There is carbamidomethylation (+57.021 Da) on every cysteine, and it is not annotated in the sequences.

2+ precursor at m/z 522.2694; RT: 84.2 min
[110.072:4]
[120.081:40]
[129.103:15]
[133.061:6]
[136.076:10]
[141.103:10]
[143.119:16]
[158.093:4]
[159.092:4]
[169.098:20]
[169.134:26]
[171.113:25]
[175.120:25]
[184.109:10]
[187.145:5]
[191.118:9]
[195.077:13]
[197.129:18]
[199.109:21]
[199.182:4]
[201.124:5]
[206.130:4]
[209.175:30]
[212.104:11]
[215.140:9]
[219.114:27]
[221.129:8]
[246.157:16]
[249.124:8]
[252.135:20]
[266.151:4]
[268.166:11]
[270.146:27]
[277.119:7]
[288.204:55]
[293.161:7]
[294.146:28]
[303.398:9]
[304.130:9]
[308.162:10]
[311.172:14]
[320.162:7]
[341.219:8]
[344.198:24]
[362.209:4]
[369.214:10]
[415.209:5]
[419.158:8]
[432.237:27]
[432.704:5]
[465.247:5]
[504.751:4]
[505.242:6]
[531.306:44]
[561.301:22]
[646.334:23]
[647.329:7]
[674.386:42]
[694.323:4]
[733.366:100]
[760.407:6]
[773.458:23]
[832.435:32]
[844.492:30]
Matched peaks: 158.093 [y1-NH3], 159.092 [immonium W], 175.120 [y1], 184.109 [a2], 195.077 [b2-NH3], 212.104 [b2], 246.157 [y2], 293.161 [b3-H2O], 294.146 [b3-NH3], 311.172 [b3], 415.209 [y3-NH3], 432.237 [y3], 465.247 [y8++], 531.306 [y4], 646.334 [y5], 733.366 [y6], 832.435 [y7]
Ranked matches:
- NPVSDVWAR - 99%
Modified residues: none
Molecular formula: C46H70N14O14
Calculated monoisotopic mass: 1042.5196 Da
Matched intensity: 35%
Backbone bonds with an ion: 8 of 8
Neutral mass: 1042.524 Da

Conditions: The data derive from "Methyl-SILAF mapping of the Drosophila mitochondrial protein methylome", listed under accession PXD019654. Organism: Drosophila melanogaster. Cleavage enzyme: trypsin. These are HCD spectra.